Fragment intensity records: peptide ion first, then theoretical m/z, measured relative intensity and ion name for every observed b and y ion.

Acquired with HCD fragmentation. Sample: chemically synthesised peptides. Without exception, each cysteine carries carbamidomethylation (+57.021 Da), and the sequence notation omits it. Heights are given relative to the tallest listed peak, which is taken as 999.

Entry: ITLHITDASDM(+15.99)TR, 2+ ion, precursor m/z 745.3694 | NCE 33
175.119 | 171 y(1)+
215.139 | 298 b(2)+
423.202 | 100 y(3)+
465.282 | 653 b(4)+
578.366 | 204 b(5)+
581.761 | 557 y(10)++
625.261 | 46 y(5)+
638.304 | 120 y(11)++
688.827 | 130 y(12)++
696.298 | 273 y(6)+
794.441 | 90 b(7)+
811.325 | 216 y(7)+
865.478 | 33 b(8)+
912.373 | 999 y(8)+
1025.457 | 715 y(9)+
1162.516 | 158 y(10)+
1275.600 | 43 y(11)+

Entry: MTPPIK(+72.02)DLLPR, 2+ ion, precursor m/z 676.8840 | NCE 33
175.119 | 20 y(1)+
233.095 | 28 b(2)+
272.172 | 52 y(2)+
330.148 | 1 b(3)+
385.256 | 15 y(3)+
407.245 | 3 y(6)++
463.787 | 11 y(7)++
498.340 | 77 y(4)+
512.313 | 221 y(8)++
560.840 | 999 y(9)++
611.364 | 4 y(10)++
613.367 | 47 y(5)+
813.483 | 99 y(6)+
926.567 | 62 y(7)+
1023.620 | 246 y(8)+
1120.672 | 192 y(9)+
1221.720 | 5 y(10)+

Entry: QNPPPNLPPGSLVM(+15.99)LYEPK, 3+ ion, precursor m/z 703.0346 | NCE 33
147.113 | 468 y(1)+
243.109 | 163 b(2)+
244.166 | 983 y(2)+
340.162 | 95 b(3)+
373.208 | 89 y(3)+
437.214 | 150 b(4)+
534.267 | 90 b(5)+
536.271 | 199 y(4)+
625.328 | 293 y(11)++
648.310 | 634 b(6)+
673.855 | 999 y(12)++
761.394 | 439 b(7)+
796.391 | 152 y(6)+
895.459 | 151 y(7)+
1008.543 | 81 y(8)+
1095.575 | 73 y(9)+
1152.597 | 127 y(10)+
1249.650 | 630 y(11)+
1346.702 | 214 y(12)+

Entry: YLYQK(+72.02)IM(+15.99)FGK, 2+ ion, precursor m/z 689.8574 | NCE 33
147.113 | 222 y(1)+
204.134 | 274 y(2)+
277.155 | 999 b(2)+
351.203 | 444 y(3)+
406.223 | 31 y(6)++
440.218 | 93 b(3)+
470.252 | 105 y(7)++
498.238 | 787 y(4)+
551.784 | 147 y(8)++
568.277 | 65 b(4)+
588.294 | 30 b(8)++
611.322 | 616 y(5)+
768.393 | 73 b(5)+
811.438 | 866 y(6)+
939.497 | 426 y(7)+
1102.560 | 854 y(8)+
1215.644 | 89 y(9)+